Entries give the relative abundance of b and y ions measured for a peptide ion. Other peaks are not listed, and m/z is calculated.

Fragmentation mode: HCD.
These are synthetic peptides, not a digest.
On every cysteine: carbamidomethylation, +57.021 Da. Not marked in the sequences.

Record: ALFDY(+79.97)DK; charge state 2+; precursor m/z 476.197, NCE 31
147.113 : 11 (y1)
185.128 : 21 (b2)
262.140 : 7 (y2)
384.136 : 7 (y5²⁺)
505.169 : 28 (y3)
620.196 : 44 (y4)
767.265 : 100 (y5)
880.349 : 4 (y6)

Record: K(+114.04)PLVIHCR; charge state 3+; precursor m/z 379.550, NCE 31
175.119 : 18 (y1)
236.608 : 29 (y3²⁺)
293.150 : 14 (y4²⁺)
335.150 : 41 (y2)
340.198 : 6 (b2)
342.684 : 10 (y5²⁺)
399.226 : 20 (y6²⁺)
447.753 : 77 (y7²⁺)
453.282 : 22 (b3)
472.209 : 100 (y3)
552.350 : 13 (b4)
585.293 : 97 (y4)
665.434 : 6 (b5)
684.361 : 97 (y5)
797.445 : 51 (y6)
894.498 : 26 (y7)

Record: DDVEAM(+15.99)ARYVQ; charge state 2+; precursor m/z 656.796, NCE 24
147.076 : 100 (y1)
231.061 : 22 (b2)
246.145 : 27 (y2)
330.130 : 47 (b3)
409.208 : 11 (y3)
427.713 : 4 (y7²⁺)
452.695 : 15 (b8²⁺)
459.172 : 29 (b4)
492.234 : 7 (y8²⁺)
530.209 : 17 (b5)
534.227 : 23 (b9²⁺)
541.769 : 27 (y9²⁺)
565.309 : 21 (y4)
583.761 : 12 (b10²⁺)
636.346 : 40 (y5)
677.245 : 11 (b6)
748.282 : 5 (b7)
783.382 : 44 (y6)
854.419 : 78 (y7)
904.383 : 23 (b8)
983.461 : 72 (y8)
1067.446 : 43 (b9)
1082.530 : 4 (y9)
1166.515 : 84 (b10)

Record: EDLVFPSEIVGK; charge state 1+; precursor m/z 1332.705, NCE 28
303.203 : 6 (y3)
358.161 : 7 (b3)
416.287 : 9 (y4)
457.229 : 13 (b4)
545.329 : 4 (y5)
604.298 : 13 (b5)
729.414 : 100 (y7)
876.483 : 50 (y8)
917.425 : 10 (b8)
975.551 : 5 (y9)
1030.509 : 12 (b9)
1088.635 : 16 (y10)
1129.578 : 9 (b10)

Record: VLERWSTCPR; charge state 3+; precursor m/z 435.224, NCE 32
175.119 : 4 (y1)
213.160 : 3 (b2)
272.172 : 6 (y2)
432.202 : 4 (y3)
481.735 : 15 (y7²⁺)
533.250 : 6 (y4)
546.256 : 68 (y8²⁺)
602.798 : 100 (y9²⁺)
620.282 : 8 (y5)
806.361 : 10 (y6)

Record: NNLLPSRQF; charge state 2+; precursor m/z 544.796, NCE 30
166.086 : 4 (y1)
229.093 : 44 (b2)
317.669 : 4 (y5²⁺)
342.177 : 50 (b3)
455.261 : 4 (b4)
537.278 : 2 (y4)
634.331 : 100 (y5)
747.415 : 29 (y6)
860.499 : 11 (y7)

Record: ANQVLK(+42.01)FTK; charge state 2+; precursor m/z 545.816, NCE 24
147.113 : 16 (y1)
186.087 : 29 (b2)
248.160 : 11 (y2)
314.146 : 34 (b3)
339.713 : 1 (y5²⁺)
389.247 : 2 (y6²⁺)
395.229 : 29 (y3)
413.214 : 13 (b4)
453.276 : 26 (y7²⁺)
510.298 : 15 (y8²⁺)
526.298 : 4 (b5)
565.334 : 34 (y4)
678.419 : 100 (y5)
696.404 : 4 (b6)
777.487 : 74 (y6)
843.472 : 1 (b7)
905.545 : 51 (y7)
944.520 : 7 (b8)

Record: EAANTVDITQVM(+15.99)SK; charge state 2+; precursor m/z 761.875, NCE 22
201.087 : 5 (b2)
234.145 : 8 (y2)
272.124 : 5 (b3)
381.180 : 22 (y3)
386.167 : 8 (b4)
480.249 : 16 (y4)
487.215 : 14 (b5)
586.283 : 19 (b6)
608.307 : 16 (y5)
626.316 : 5 (y11²⁺)
661.835 : 16 (y12²⁺)
701.310 : 5 (b7)
709.355 : 46 (y6)
814.394 : 8 (b8)
822.439 : 16 (y7)
915.442 : 3 (b9)
937.466 : 100 (y8)
1036.534 : 41 (y9)
1043.500 : 5 (b10)
1137.582 : 22 (y10)
1142.569 : 5 (b11)
1251.625 : 14 (y11)
1289.604 : 3 (b12)
1322.662 : 3 (y12)

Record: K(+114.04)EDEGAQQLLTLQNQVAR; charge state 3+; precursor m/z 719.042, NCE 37
175.119 : 23 (y1)
246.156 : 18 (y2)
337.143 : 2 (b5²⁺)
345.224 : 12 (y3)
372.188 : 9 (b2)
372.662 : 9 (b6²⁺)
436.691 : 13 (b7²⁺)
473.283 : 11 (y4)
487.215 : 9 (b3)
500.720 : 11 (b8²⁺)
557.262 : 3 (b9²⁺)
587.326 : 43 (y5)
616.257 : 12 (b4)
664.328 : 2 (b11²⁺)
673.279 : 34 (b5)
715.385 : 65 (y6)
744.316 : 50 (b6)
828.469 : 45 (y7)
872.374 : 26 (b7)
929.516 : 100 (y8)
1000.433 : 26 (b8)
1042.600 : 61 (y9)
1113.517 : 7 (b9)
1155.684 : 14 (y10)
1283.743 : 3 (y11)

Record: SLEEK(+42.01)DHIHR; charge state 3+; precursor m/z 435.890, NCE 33
175.119 : 65 (y1)
201.123 : 32 (b2)
281.664 : 22 (y4²⁺)
312.178 : 76 (y2)
330.166 : 3 (b3)
339.178 : 8 (y5²⁺)
424.230 : 46 (y6²⁺)
425.262 : 37 (y3)
488.752 : 35 (y7²⁺)
553.273 : 100 (y8²⁺)
562.321 : 45 (y4)
609.815 : 11 (y9²⁺)
677.348 : 31 (y5)
847.453 : 13 (y6)
976.496 : 2 (y7)

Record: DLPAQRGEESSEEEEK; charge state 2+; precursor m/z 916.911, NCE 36
147.113 : 54 (y1)
229.118 : 15 (b2)
276.155 : 60 (y2)
405.198 : 17 (y3)
534.241 : 17 (y4)
802.855 : 100 (y14²⁺)
837.347 : 13 (y7)
859.397 : 68 (y15²⁺)
867.432 : 13 (b8)
966.390 : 12 (y8)
996.474 : 17 (b9)
1152.454 : 13 (y10)
1170.539 : 13 (b11)
1299.581 : 43 (b12)
1428.624 : 19 (b13)

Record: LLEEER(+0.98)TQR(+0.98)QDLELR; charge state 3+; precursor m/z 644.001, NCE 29
175.119 : 21 (y1)
227.175 : 74 (b2)
288.203 : 44 (y2)
356.218 : 12 (b3)
387.211 : 6 (y6²⁺)
417.246 : 33 (y3)
485.261 : 4 (b4)
530.330 : 45 (y4)
580.307 : 5 (y9²⁺)
614.303 : 5 (b5)
645.357 : 78 (y5)
723.371 : 5 (y11²⁺)
757.378 : 5 (b12²⁺)
771.388 : 4 (b6)
773.415 : 100 (y6)
821.900 : 6 (b13²⁺)
852.413 : 17 (y13²⁺)
930.500 : 13 (y7)
1058.559 : 5 (y8)
1159.607 : 6 (y9)

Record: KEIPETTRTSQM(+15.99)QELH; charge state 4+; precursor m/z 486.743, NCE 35
156.077 : 100 (y1)
258.145 : 9 (b2)
269.161 : 29 (y2)
337.152 : 4 (y5²⁺)
371.229 : 64 (b3)
381.872 : 1 (b10³⁺)
398.203 : 17 (y3)
468.282 : 22 (b4)
473.570 : 2 (b12³⁺)
478.264 : 2 (b8²⁺)
492.896 : 4 (y12³⁺)
525.247 : 2 (y13³⁺)
526.262 : 13 (y4)
528.788 : 2 (b9²⁺)
572.304 : 18 (b10²⁺)
597.324 : 14 (b5)
623.796 : 6 (y10²⁺)
636.333 : 20 (b11²⁺)
673.297 : 9 (y5)
674.320 : 14 (y11²⁺)
709.851 : 2 (b12²⁺)
738.841 : 3 (y12²⁺)